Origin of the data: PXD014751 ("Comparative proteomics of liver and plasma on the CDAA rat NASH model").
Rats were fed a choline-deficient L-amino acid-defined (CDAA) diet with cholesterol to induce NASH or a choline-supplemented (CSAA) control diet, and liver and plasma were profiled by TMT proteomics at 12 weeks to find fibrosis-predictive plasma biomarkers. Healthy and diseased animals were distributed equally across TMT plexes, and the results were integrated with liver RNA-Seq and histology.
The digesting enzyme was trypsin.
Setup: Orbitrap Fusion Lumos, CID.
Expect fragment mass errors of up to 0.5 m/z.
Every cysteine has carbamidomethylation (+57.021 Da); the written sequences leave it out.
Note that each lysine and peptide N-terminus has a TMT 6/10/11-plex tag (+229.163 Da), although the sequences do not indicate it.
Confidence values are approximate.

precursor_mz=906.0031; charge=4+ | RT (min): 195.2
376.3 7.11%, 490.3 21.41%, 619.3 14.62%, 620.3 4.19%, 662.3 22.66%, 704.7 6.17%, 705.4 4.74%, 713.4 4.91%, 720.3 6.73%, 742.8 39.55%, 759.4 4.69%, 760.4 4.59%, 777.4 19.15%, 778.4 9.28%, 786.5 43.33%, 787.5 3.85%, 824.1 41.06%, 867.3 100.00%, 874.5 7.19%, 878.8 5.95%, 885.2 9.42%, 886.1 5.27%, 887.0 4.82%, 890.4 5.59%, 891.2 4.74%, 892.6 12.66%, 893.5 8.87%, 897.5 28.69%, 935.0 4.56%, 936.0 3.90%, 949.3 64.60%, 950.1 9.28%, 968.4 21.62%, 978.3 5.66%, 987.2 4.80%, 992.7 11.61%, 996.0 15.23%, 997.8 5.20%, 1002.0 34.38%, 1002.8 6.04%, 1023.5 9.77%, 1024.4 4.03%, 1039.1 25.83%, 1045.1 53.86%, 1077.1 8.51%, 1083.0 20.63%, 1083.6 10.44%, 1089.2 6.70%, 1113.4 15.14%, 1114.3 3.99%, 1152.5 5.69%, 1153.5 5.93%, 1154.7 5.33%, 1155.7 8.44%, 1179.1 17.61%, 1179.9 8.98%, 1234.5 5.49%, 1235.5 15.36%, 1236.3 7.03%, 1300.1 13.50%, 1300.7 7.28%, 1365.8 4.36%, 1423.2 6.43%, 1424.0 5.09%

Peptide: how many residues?
23 residues.

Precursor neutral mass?
The expression (m/z − 1.00728) × 4 evaluates to 3619.983 Da.

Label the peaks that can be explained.
376.3 [y(1)] | 490.3 [y(2)] | 619.3 [y(3)] | 620.3 [y(3) isotope] | 662.3 [b(11)^3+] | 720.3 [y(4)] | 742.8 [b(13)^3+] | 759.4 [y(5)-H2O] | 777.4 [y(5)] | 778.4 [y(5) isotope] | 786.5 [a(3)] | 824.1 [b(15)^3+] | 867.3 [b(16)^3+] | 892.6 [y(6)] | 893.5 [y(6) isotope] | 935.0 [b(10)^2+] | 949.3 [b(18)^3+] | 992.7 [b(11)^2+] | 1002.0 [b(20)^3+] | 1023.5 [y(7)] | 1024.4 [y(7) isotope] | 1113.4 [b(13)^2+] | 1152.5 [y(8)] | 1179.1 [b(14)^2+] | 1235.5 [b(15)^2+] | 1300.1 [b(16)^2+]

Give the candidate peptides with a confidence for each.
KLNVVEQEKIDQLMIEMDGTENK
Conf.: firm, 99%

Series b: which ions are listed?
b10, b11, b13, b14, b15, b16, b18 and b20.